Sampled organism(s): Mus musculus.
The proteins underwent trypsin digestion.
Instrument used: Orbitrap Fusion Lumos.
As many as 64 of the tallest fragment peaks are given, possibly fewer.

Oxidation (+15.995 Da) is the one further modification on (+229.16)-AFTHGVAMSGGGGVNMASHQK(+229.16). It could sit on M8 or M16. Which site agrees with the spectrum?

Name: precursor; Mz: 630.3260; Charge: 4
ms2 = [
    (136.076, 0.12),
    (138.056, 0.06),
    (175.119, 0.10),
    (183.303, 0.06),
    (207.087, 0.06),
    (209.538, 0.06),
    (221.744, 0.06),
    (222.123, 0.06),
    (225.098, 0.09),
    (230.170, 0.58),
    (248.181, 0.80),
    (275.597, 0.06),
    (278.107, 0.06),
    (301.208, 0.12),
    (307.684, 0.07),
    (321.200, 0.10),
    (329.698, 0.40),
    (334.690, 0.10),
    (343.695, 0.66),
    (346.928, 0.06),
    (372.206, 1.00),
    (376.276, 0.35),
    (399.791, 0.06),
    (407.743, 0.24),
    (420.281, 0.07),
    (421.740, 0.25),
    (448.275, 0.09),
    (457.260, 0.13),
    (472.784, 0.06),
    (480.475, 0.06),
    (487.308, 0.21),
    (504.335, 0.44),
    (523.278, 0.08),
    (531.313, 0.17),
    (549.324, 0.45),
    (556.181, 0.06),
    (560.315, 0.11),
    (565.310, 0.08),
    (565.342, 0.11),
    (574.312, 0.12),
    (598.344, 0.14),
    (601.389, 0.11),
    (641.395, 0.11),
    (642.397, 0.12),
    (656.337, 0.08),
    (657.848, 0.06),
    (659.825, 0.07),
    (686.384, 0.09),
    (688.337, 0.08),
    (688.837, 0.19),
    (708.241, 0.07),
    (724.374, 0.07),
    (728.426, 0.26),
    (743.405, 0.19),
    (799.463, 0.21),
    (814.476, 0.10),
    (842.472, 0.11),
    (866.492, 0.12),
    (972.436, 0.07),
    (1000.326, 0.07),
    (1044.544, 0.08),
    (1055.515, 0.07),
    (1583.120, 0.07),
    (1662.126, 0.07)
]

M8 is the site: (+229.16)-AFTHGVAM(+15.99)SGGGGVNMASHQK(+229.16). Supporting ion data: y11^2 at 657.848, b12^2 at 659.825 and b13^2 at 688.337. Fit: M8, not M16.

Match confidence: 99%
Peak identities:
207.09: int(SH-H2O)
225.10: int(SH)
230.17: cleaved tag
301.21: b1
321.20: y3^2
334.69: b4-H2O^2
343.70: b4^2
372.21: b5^2
376.28: y1
420.28: a2
421.74: b6^2
448.28: b2
457.26: b7^2
487.31: y2-NH3
504.34: y2
531.31: b3-H2O
549.32: b3
641.40: y3
657.85: y11^2
659.83: b12^2
686.38: b4
688.34: b13^2
728.43: y4
743.41: b5
799.46: y5
814.48: a6
842.47: b6
1044.54: y7